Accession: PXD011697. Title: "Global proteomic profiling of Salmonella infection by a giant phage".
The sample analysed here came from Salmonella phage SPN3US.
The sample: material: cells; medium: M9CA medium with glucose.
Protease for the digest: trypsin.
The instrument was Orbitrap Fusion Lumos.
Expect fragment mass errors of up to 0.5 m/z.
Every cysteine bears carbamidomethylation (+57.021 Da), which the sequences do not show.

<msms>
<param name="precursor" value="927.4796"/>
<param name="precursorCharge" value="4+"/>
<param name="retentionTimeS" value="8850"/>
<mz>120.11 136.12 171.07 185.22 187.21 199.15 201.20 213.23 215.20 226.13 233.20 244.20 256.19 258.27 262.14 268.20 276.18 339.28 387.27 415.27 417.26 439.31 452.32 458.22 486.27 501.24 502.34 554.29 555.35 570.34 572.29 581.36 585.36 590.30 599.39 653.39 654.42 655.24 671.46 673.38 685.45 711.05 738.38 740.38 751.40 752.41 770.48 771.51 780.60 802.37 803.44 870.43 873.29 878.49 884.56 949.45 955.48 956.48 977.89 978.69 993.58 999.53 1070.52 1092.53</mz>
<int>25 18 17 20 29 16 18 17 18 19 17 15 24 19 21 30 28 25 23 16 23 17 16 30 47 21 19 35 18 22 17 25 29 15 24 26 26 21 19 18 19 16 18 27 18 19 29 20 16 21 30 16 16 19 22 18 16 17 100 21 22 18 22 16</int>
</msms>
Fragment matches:
y4: 417.26
y5 +H: 554.29
y6 +V: 653.39
y7 +S: 740.38
y9 +CV: 999.53
y10 +A: 1070.52
y13++ +GEI: 685.45
y19++: 977.89
b2 +VT: 201.20
b3 +G: 258.27
b6 +QAL: 570.34
b7 +T: 671.46
b8 +V: 770.48
b9 +N: 884.56
b8-H2O: 752.41
imm. F: 120.11
Sequence: VTGQALTVNEQGEDVVIPGLFAVGEIACVSVHGANR, probability 90%
PTMs: only the fixed ones | Molecular formula: C160H260N46O53S | Monoisotopic mass: 3705.8785 Da | Bond coverage: 14 of 35 | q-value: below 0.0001 | Neutral mass: 3705.889 Da | Stretches of unproven order: V1-T2, Q4-L6, E10-I17, P18-V23, G24-I26, C28-V29, G33-R36